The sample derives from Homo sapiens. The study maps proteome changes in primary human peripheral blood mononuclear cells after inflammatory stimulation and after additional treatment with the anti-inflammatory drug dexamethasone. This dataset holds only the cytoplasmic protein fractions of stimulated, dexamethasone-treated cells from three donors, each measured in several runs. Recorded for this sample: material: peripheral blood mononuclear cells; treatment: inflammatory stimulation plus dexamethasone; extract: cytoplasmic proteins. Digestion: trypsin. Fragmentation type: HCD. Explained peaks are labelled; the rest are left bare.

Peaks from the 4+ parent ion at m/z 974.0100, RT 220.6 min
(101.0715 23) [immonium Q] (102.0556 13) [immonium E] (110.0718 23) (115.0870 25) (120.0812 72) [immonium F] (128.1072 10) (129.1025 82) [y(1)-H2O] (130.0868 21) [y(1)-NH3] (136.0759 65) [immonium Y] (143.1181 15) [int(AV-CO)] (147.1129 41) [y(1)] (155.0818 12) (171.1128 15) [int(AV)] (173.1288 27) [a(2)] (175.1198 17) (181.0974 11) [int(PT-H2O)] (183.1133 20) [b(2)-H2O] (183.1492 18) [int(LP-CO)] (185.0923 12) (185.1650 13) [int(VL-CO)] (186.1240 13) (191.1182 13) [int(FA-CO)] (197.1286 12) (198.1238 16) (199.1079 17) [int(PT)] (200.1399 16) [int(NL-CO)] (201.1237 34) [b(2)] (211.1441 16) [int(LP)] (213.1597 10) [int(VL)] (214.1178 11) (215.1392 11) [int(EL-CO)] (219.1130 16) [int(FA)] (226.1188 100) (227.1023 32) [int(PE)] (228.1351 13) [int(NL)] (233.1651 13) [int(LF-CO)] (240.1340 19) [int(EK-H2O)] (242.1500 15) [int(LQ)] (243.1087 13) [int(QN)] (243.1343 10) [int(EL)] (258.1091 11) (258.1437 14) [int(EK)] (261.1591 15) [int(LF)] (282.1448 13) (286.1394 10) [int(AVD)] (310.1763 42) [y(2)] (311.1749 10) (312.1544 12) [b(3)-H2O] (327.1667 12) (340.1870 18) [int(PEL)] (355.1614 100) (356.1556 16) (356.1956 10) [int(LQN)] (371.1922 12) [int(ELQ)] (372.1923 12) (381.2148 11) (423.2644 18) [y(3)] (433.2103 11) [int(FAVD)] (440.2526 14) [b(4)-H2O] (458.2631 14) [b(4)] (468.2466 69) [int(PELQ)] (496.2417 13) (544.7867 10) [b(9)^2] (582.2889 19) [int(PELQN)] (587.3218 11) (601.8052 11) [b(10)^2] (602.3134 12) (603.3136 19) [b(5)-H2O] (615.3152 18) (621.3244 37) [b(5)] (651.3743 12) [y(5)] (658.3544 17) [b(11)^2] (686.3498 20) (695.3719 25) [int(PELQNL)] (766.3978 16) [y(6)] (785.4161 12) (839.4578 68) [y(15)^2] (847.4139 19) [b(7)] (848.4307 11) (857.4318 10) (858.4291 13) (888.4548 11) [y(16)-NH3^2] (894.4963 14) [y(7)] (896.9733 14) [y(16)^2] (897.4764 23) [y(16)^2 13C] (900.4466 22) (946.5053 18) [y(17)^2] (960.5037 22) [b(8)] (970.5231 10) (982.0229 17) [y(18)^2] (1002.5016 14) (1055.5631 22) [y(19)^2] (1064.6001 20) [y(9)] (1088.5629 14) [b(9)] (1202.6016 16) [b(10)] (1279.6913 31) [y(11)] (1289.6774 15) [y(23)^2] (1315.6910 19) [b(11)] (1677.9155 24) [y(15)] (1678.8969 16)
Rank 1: VTEKYPELQNLPQ(deam)ELFAVDPTTVSQGLKDEVLYK 75%; or VTEKYPELQNLPQELFAVDPTTVSQGLKDEVLYK selected as M+1 25%
Deamidation and a 13C precursor both add about 1 Da.
From protein: Dual specificity protein phosphatase 12 (DUSP12, Q9UNI6)